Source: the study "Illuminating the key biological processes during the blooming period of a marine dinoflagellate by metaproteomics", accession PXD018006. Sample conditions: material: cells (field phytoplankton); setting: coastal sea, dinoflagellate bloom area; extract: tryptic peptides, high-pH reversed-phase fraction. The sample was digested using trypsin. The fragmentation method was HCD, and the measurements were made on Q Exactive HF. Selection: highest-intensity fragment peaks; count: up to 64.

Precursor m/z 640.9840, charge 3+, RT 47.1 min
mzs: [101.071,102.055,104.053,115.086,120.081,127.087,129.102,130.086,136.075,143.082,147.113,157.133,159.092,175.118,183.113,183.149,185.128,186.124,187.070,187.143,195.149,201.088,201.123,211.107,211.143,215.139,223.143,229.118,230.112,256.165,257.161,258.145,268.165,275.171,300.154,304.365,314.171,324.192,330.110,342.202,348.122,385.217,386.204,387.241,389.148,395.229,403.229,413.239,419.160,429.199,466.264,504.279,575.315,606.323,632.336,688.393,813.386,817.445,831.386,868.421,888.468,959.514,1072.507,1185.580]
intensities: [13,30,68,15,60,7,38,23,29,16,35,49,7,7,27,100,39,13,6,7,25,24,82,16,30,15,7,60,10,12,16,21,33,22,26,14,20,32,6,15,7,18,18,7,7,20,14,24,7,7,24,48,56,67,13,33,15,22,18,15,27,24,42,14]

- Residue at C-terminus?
  Lysine [K].

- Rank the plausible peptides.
  1. EVIAAMDTMAAELATQQK - 0.99

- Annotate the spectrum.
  {"a2": 201.123, "imm. M": 104.053, "b2": 229.118, "y5": 575.315, "internal IA-28": 157.133, "y4": 504.279, "internal IA": 185.128, "y1-18": 129.102, "y1": 147.113, "y6": 688.393, "b3-18": 324.192, "a1": 102.055, "y9": 959.514, "b4": 413.239, "internal AE": 201.088, "b5-18": 466.264, "y1-17": 130.086, "y7": 817.445, "y2": 275.171, "y2-17": 258.145, "b4-18": 395.229, "internal AEL": 314.171, "b8": 831.386, "y3-18": 385.217, "y3-17": 386.204, "internal AA": 143.082, "y2-18": 257.161, "b2-18": 211.107, "b3": 342.202, "b8-18": 813.386, "internal AA-28": 115.086, "y3": 403.229, "imm. Q": 101.071, "internal IAA": 256.165, "internal TQ": 230.112, "internal AMDT": 419.160, "internal MDT": 348.122, "internal AAMD": 389.148, "internal MDT-18": 330.110}

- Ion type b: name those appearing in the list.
  b2, b3, b4 and b8.

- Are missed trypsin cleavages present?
  No missed cleavages.